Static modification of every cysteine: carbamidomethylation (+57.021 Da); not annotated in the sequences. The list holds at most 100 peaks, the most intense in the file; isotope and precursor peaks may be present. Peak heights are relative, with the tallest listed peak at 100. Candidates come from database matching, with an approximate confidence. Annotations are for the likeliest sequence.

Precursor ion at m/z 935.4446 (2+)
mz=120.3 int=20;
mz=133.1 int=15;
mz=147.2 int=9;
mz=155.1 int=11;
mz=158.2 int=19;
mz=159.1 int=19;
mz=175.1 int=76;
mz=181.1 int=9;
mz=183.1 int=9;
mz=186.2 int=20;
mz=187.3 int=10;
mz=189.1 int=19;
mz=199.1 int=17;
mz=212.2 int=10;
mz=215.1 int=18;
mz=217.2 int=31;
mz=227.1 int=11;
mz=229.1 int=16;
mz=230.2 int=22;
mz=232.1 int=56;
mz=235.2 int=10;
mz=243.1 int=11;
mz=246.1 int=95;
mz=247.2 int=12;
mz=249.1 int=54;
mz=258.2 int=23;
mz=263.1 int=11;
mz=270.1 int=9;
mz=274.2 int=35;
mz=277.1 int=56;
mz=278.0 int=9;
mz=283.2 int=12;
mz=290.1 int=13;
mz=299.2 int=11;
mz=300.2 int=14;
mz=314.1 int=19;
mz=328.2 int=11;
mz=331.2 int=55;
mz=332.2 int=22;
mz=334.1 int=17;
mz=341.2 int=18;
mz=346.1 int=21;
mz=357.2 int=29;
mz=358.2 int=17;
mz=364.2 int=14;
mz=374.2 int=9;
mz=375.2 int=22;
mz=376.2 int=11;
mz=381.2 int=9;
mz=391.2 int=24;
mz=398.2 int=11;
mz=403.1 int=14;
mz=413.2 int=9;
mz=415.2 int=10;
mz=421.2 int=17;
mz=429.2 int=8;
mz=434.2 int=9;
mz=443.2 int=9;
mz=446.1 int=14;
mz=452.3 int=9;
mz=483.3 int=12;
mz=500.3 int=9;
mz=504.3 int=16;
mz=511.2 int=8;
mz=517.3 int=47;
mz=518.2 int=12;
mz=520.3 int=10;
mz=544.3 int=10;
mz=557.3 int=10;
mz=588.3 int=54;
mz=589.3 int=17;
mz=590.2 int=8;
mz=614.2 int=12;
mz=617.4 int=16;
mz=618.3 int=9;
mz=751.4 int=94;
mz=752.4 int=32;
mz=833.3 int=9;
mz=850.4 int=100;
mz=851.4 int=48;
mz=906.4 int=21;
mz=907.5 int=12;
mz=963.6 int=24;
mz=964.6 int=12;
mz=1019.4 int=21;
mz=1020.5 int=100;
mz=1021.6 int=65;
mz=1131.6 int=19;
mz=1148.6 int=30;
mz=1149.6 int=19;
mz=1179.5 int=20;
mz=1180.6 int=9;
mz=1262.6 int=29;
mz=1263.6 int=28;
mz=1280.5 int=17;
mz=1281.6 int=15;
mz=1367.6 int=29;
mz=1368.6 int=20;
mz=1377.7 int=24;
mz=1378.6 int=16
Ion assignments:
850.4	y7
1020.5	y9
751.4	y6
175.1	y1
1021.6	y9+i
232.1	y2
277.1	b2
331.2	y3
249.1	a2
588.3	y5
851.4	y7+i
517.3	y4
752.4	y6+i
1148.6	y10
1262.6	y11
1263.6	y11+i
1377.7	y12
963.6	y8
346.1	b3-H2O
1131.6	y10-NH3
1149.6	y10+i
314.1	y3-NH3
159.1	immonium W
215.1	y2-NH3
589.3	y5+i
1378.6	y12+i
364.2	b3
518.2	y4+i
964.6	y8+i
833.3	b7-NH3 or y7-NH3
500.3	y4-NH3
Top hit: FESEDNQGIVYAWVGR - 90%
Modifications: none; Elemental formula: C84H120N22O27; Calculated monoisotopic mass: 1868.8693 Da; Bond coverage: 14 of 15; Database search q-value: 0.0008; Observed mass: 1868.875 Da

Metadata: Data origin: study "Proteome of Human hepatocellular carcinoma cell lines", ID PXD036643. Taxon: Homo sapiens. The sample: run type: fraction series; strain: HCCLM3; material: cultured cells; health: hepatocellular carcinoma; medium: DMEM with 10% fetal bovine serum; extract: whole-cell lysate tryptic peptides, high-pH reversed-phase fractionated; fraction: 4. Enzyme: trypsin. Recorded with HCD fragmentation (instrument: Q Exactive HF). Fragment m/z values are accurate only to about 0.5.